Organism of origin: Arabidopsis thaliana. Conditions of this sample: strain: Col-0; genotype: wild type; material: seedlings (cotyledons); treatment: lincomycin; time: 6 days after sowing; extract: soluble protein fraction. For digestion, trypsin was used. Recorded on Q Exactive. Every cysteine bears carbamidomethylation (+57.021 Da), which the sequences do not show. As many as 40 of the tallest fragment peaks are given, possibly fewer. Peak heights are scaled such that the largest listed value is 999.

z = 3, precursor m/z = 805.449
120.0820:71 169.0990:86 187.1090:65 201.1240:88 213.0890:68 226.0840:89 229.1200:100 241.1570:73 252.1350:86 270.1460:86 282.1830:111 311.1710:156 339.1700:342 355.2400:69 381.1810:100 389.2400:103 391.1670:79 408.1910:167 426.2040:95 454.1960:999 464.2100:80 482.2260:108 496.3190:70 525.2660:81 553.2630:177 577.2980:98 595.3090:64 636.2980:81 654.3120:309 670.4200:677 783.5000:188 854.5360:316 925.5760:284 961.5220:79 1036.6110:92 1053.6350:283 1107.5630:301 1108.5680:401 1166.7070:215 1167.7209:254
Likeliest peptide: [-17.0265]-QNLDVTPDPATIIQAALPAILEK
Confidence: very strong, 99%
Modifications: cyclisation to pyroglutamate on the N-terminus
Elemental formula: C109H180N26O35
Calculated monoisotopic mass: 2413.3104 Da
Share of listed intensity explained: 75%
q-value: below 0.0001
Precursor neutral mass: 2413.325 Da
Order not fixed by the main ion series: Q1-N2, P7-I12, P18-I20, L21-K23
Marked peaks: 169.10 [int(PA)], 201.12 [int(VT)], 213.09 [int(PD)], 226.08 [b2], 229.12 [int(LD)], 252.14 [int(PAT-H2O)], 270.15 [int(PAT)], 282.18 [int(ALP)], 311.17 [a3], 339.17 [b3], 381.18 [int(PDPA)], 389.24 [y3], 454.20 [b4], 482.23 [int(PDPAT)], 496.32 [int(PATII)], 525.27 [a5], 553.26 [b5], 595.31 [int(PDPATI)], 636.30 [b6-H2O], 654.31 [b6], 670.42 [y6], 783.50 [y7], 854.54 [y8], 925.58 [y9], 1036.61 [y10-NH3], 1053.64 [y10], 1166.71 [y11]